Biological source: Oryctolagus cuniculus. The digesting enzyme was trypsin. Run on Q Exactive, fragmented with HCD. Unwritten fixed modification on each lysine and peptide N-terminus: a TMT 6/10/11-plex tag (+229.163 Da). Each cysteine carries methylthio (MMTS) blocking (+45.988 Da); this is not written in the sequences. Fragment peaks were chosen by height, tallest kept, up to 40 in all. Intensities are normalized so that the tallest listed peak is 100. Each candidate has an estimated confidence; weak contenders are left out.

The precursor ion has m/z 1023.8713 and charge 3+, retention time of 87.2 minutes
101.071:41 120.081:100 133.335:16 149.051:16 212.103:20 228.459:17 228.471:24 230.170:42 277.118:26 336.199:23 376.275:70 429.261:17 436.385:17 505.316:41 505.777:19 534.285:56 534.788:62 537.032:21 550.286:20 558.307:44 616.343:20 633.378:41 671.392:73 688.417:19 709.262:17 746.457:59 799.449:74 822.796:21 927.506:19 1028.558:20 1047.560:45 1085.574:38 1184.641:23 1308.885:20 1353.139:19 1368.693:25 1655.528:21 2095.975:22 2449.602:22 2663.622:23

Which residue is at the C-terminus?
Lysine, symbol K.

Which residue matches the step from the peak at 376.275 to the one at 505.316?
They sit 129.041 apart, and that matches glutamate (E) (residue mass 129.043).

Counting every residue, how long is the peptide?
23 residues long.

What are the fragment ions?
| m/z | ion |
|---|---|
| 376.275 | y1 |
| 505.316 | y2 |
| 633.378 | y3 |
| 746.457 | y4 |
| 1047.560 | y6 |
| 1368.693 | y9 |
| 429.261 | b2 |
| 558.307 | b3 |
| 671.392 | b4 |
| 799.449 | b5 |
| 927.506 | b6 |
| 1028.558 | b7 |
| 1085.574 | b8 |
| 1184.641 | b9 |
| 616.343 | y3-NH3 |
| 277.118 | internal-FE |
| 101.071 | Q immonium |
| 120.081 | F immonium |
| 230.170 | whole tag |

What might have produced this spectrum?
AQELQQTGVLGAFESSFWDLQEK
Estimated confidence: 0.99
Could also be: n/a